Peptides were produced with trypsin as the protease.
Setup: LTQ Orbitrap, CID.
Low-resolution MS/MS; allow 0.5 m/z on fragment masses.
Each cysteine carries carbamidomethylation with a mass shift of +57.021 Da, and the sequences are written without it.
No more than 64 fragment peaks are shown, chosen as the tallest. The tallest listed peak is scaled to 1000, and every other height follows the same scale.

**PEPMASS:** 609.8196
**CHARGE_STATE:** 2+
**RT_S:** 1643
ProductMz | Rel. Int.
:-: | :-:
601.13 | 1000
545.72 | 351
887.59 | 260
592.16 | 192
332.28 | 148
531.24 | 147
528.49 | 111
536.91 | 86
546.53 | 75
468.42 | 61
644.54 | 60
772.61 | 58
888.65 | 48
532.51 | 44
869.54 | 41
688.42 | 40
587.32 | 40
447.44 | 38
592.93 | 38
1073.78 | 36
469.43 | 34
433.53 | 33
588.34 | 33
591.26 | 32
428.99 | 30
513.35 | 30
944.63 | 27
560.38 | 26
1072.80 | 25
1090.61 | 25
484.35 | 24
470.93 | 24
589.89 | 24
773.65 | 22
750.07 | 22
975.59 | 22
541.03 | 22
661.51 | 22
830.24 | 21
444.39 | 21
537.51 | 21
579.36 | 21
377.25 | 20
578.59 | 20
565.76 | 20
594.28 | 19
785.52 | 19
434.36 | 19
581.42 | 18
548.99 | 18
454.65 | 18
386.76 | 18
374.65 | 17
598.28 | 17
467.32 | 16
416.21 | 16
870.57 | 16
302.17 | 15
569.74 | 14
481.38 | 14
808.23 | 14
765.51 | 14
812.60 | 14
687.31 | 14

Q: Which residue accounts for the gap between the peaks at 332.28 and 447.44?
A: Taking the difference yields 115.16, in agreement with aspartate (D), residue mass 115.03.

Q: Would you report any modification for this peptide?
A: No, nothing to report.

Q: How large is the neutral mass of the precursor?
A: Evaluating 2 × (m/z − 1.00728) gives 1217.625 Da.

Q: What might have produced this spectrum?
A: AGMRDLKDGQK
Estimated confidence: almost certain, 99%

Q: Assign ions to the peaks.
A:
- y3, 332.28
- y4, 447.44
- y6, 688.42
- y9, 1090.61
- y9++, 545.72
- b5, 531.24
- b6, 644.54
- b7, 772.61
- b8, 887.59
- b9, 944.63
- b5-H2O, 513.35
- b8-H2O, 869.54
- b10++ or y9-H2O++, 536.91
- parent-H2O++, 601.13
- b7 isotope, 773.65
- b8 isotope, 888.65

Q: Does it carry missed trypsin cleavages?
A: 2, on the C-terminal side of R4 and K7.